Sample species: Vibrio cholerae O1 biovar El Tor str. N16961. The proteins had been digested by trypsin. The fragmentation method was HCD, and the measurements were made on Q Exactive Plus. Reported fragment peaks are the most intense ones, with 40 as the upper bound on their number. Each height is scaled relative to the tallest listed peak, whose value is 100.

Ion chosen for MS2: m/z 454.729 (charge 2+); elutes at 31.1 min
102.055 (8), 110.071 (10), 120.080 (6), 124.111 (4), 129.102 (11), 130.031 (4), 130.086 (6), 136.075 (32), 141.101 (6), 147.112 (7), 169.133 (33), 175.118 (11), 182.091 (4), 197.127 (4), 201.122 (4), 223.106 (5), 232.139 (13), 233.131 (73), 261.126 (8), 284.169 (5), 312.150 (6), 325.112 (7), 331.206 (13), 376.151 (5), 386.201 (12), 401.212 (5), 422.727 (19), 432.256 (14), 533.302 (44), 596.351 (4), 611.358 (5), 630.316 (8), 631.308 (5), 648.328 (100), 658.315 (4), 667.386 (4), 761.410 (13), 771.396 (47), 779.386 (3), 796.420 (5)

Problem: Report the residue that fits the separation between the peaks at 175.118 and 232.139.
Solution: The gap comes to 57.021. The residue that fits is glycine (G), residue mass 57.021.

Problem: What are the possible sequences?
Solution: M[+15.9949]IDTTVGR
Match confidence: 99%

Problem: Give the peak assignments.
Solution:
175.118: y1
197.127: b2-CH4SO
201.122: internal TV
232.139: y2
233.131: a2
261.126: b2
331.206: y3
376.151: b3
422.727: p-CH4SO²⁺
432.256: y4
533.302: y5
630.316: y6-H2O
631.308: y6-NH3
648.328: y6
761.410: y7

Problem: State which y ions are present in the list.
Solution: y1, y2, y3, y4, y5, y6 and y7.

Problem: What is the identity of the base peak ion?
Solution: m/z 648.328 is due to y6, that is, the last 6 residues (DTTVGR), charge 1+.

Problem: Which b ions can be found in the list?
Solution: b2 and b3.